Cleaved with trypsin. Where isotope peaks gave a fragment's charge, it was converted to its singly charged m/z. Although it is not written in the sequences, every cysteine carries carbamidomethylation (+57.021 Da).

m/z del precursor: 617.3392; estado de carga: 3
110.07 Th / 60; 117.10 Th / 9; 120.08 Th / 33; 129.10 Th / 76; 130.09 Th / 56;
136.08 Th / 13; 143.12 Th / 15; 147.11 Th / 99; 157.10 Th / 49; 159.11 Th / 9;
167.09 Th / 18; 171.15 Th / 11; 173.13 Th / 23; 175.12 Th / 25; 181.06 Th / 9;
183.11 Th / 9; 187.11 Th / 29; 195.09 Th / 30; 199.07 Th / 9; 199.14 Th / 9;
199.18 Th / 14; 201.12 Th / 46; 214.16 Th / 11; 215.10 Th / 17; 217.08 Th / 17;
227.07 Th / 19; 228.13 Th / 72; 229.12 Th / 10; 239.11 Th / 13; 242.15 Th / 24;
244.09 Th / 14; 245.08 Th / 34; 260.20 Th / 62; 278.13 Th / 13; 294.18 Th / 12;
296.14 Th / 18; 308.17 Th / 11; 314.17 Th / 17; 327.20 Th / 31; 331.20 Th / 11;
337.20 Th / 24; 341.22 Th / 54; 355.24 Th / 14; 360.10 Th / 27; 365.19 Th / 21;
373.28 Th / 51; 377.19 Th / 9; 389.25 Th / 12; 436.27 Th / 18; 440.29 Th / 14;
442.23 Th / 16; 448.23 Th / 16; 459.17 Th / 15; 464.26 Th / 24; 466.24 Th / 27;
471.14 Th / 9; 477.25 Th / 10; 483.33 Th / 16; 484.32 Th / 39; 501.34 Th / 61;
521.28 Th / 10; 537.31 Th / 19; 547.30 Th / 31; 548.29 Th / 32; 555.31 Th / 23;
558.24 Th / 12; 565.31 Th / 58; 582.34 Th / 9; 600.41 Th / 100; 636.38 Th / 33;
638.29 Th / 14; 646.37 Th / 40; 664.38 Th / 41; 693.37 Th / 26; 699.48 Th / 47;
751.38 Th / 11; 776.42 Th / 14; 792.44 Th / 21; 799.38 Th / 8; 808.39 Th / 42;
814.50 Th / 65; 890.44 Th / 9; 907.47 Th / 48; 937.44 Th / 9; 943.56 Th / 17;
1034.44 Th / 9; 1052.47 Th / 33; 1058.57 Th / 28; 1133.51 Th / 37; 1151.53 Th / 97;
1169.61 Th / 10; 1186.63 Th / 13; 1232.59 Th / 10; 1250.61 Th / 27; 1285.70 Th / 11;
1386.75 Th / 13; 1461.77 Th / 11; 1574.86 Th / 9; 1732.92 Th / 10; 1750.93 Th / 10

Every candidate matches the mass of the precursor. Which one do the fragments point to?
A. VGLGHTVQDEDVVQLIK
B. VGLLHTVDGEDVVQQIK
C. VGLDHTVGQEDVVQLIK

A
Tally of matched b and y ions: 21 for A, 4 for B and 13 for C.

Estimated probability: 0.99
Labelled peaks: 600.41 -> y5; 147.11 -> y1; 1151.53 -> b11; 129.10 -> a2; 228.13 -> int(VQ); 814.50 -> y7; 260.20 -> y2; 501.34 -> y4; 110.07 -> imm(H); 565.31 -> b6; 130.09 -> y1-NH3; 341.22 -> int(VQL); 373.28 -> y3; 157.10 -> b2; 907.47 -> b9; 699.48 -> y6; 201.12 -> int(TV); 664.38 -> b7; 646.37 -> b7-H2O; 484.32 -> y4-NH3; 1133.51 -> b11-H2O; 245.08 -> int(DE); 636.38 -> a7; 547.30 -> b6-H2O; 327.20 -> b4; 195.09 -> int(GH); 187.11 -> int(DV-CO); 1058.57 -> y9; 360.10 -> int(DED); 466.24 -> int(HTVQ); 1250.61 -> b12; 464.26 -> b5; 242.15 -> int(QL); 173.13 -> int(TV-CO); 365.19 -> int(GLGH); 792.44 -> b8; 537.31 -> a6; 227.07 -> int(DE-H2O); 167.09 -> int(GH-CO); 296.14 -> int(GHT); 436.27 -> a5; 314.17 -> int(DVV); 215.10 -> int(DV); 217.08 -> int(DE-CO); 442.23 -> int(DVVQ); 483.33 -> y4-H2O; 459.17 -> int(DEDV); 440.29 -> int(VVQL); 244.09 -> int(QD); 355.24 -> int(QLI); 278.13 -> int(GHT-H2O); 239.11 -> int(HT); 1186.63 -> y10; 1386.75 -> y12; 1285.70 -> y11; 171.15 -> int(VV-CO); 308.17 -> int(LGH); 214.16 -> int(QL-CO); 1732.92 -> y16-H2O; 1169.61 -> y10-NH3; 1232.59 -> b12-H2O; 1750.93 -> y16; 183.11 -> int(TV-H2O); 890.44 -> b9-NH3; 199.14 -> int(VV)